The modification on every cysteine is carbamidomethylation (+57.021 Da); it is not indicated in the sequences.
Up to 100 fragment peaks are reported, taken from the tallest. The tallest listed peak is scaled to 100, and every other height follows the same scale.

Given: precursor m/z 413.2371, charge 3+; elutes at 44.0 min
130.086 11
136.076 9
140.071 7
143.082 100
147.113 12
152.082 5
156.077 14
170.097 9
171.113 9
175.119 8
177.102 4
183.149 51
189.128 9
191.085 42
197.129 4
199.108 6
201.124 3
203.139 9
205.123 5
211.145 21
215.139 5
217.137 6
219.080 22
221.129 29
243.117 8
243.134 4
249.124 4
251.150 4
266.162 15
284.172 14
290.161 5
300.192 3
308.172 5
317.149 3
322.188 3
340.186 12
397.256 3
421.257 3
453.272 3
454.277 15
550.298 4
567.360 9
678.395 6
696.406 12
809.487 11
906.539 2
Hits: {"SMLPLEIGLHK": "high, 99%"}
Calculated monoisotopic mass: 1236.6900 Da | Intensity explained: 36% | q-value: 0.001 | Termini: one end was not made by the enzyme | Residues the ladder does not order: S1-M2
Marked peaks:
130.086 → y1-NH3
147.113 → y1
191.085 → a2
219.080 → b2
266.162 → y2-H2O
284.172 → y2
308.172 → int GLH
340.186 → int PLE
397.256 → y3
421.257 → int IGLH
453.272 → int LPLE
454.277 → y4
567.360 → y5
678.395 → y6-H2O
696.406 → y6
809.487 → y7
906.539 → y8

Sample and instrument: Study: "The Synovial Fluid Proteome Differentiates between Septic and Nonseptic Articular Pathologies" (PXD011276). Sample organism: Equus caballus. Experimental condition: material: synovial fluid; health: healthy; collection: post mortem, abattoir; extract: ProteoMiner low-abundance protein enrichment, on-bead tryptic digest. The sample was digested using trypsin. Source instrument: Q Exactive.